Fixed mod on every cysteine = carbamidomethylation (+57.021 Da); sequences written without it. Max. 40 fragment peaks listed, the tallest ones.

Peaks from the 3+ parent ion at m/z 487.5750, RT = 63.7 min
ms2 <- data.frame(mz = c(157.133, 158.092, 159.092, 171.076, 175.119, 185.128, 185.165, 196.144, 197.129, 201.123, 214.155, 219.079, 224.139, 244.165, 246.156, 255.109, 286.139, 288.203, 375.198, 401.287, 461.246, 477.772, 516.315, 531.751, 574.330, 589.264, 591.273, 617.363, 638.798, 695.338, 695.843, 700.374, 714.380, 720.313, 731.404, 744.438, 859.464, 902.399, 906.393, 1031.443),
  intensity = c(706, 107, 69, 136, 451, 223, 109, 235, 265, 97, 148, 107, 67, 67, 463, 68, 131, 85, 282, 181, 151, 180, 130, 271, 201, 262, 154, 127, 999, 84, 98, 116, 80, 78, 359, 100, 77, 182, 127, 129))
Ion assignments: 638.798 -> y10++; 157.133 -> a2; 246.156 -> y2; 175.119 -> y1; 375.198 -> y3; 531.751 -> y8++; 589.264 -> y9++; 185.128 -> b2; 591.273 -> y5; 906.393 -> y7; 158.092 -> y1-NH3; 695.843 -> y11++ isotope; 695.338 -> y11++; 720.313 -> y6; 159.092 -> immonium W
Candidate: ALVDRWETDEAR
Confidence: 99%
Molecular formula: C62H97N19O22
Precursor mass error: -1.6 ppm
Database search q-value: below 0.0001
Source protein: Enoyl-CoA hydratase/isomerase family protein (SPO2787, Q5LPR2)
Position in protein: 233-244
Species: Ruegeria pomeroyi
Neutral mass: 1459.703 Da
Order not shown by the fragments: T8-D9
Likely interfering peptide: IDGILGAGTR [z=2] - 286.139 -> b3; 461.246 -> y5; 574.330 -> y6; 744.438 -> y8; 859.464 -> y9

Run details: The study's record names Alteromonas macleodii and Ruegeria pomeroyi DSS-3. Enzymatic digestion was performed using trypsin. What were the spectra measured on? Orbitrap Fusion.